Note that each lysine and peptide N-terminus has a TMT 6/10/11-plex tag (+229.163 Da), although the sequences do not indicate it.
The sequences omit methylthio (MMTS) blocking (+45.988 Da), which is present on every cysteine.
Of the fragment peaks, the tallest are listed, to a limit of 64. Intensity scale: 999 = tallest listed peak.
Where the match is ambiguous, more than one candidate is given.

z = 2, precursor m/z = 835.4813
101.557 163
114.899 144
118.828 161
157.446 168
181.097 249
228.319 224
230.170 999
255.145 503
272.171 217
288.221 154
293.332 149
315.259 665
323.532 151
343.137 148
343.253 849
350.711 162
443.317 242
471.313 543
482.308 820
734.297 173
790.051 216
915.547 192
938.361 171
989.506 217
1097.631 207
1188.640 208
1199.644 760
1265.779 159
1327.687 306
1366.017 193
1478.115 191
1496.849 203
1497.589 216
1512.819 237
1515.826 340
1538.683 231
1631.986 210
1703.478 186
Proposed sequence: IQPLSFSGEPLPR
ID confidence: high
Chemical formula: C74[13C]4H125N18[15N]O21
Matched intensity: 58%
Bond coverage: 6 of 12
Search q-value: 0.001
Protein: Amine oxidase (AOC3, A0A5F9D990)
Location: 605-617
Fragment matches:
101.557 163 unassigned
114.899 144 unassigned
118.828 161 unassigned
157.446 168 unassigned
181.097 249 unassigned
228.319 224 unassigned
230.170 999 cleaved tag
255.145 503 y(2)-NH3
272.171 217 y(2)
288.221 154 unassigned
293.332 149 unassigned
315.259 665 a(1)
323.532 151 unassigned
343.137 148 unassigned
343.253 849 b(1)
350.711 162 unassigned
443.317 242 a(2)
471.313 543 b(2)
482.308 820 y(4)
734.297 173 unassigned
790.051 216 unassigned
915.547 192 b(6)
938.361 171 unassigned
989.506 217 y(9)
1097.631 207 unassigned
1188.640 208 b(9)
1199.644 760 y(11)
1265.779 159 unassigned
1327.687 306 y(12)
1366.017 193 unassigned
1478.115 191 unassigned
1496.849 203 unassigned
1497.589 216 unassigned
1512.819 237 unassigned
1515.826 340 unassigned
1538.683 231 unassigned
1631.986 210 unassigned
1703.478 186 unassigned

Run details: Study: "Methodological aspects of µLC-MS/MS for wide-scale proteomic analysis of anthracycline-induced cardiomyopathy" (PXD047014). Organism: Oryctolagus cuniculus. Proteins were cut into peptides with trypsin. Instrument used: Q Exactive. Fragmentation used: HCD.